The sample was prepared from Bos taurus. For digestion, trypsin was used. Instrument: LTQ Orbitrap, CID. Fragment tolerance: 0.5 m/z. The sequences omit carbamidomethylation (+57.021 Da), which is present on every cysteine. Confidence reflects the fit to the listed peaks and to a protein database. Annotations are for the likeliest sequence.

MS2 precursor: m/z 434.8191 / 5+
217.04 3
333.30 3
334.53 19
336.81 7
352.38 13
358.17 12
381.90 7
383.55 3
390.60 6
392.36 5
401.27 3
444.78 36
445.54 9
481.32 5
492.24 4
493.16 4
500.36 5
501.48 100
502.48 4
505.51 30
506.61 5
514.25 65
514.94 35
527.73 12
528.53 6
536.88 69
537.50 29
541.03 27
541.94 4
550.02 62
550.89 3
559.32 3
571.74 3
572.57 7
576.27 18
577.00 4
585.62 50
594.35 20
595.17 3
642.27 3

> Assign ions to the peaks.
559.32 (y4) | 444.78 (y7^2+ +SEL) | 501.48 (y8^2+ +L) | 536.88 (y9^2+ +A) | 481.32 (b4) | 594.35 (b5 +L) | 514.25 (b9^2+) | 550.02 (b10^2+ +A) | 585.62 (b11^2+ +A) | 527.73 (y9-18^2+) | 505.51 (b9-18^2+) | 541.03 (b10-18^2+ or y4-18) | 576.27 (b5-18 or b11-18^2+) | 595.17 (b5 13C)

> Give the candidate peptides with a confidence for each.
HLDDLKGTFAALSELHCDK [secure]

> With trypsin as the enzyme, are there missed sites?
The count is 1, after K6.

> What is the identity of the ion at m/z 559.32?
m/z 559.32 is y4: the last 4 residues (HCDK), charge 1+.

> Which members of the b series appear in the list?
b4, b5, b9, b10 and b11.

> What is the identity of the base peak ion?
Ion y8^2+ is the peak at m/z 501.48: the last 8 residues (LSELHCDK), charge 2+.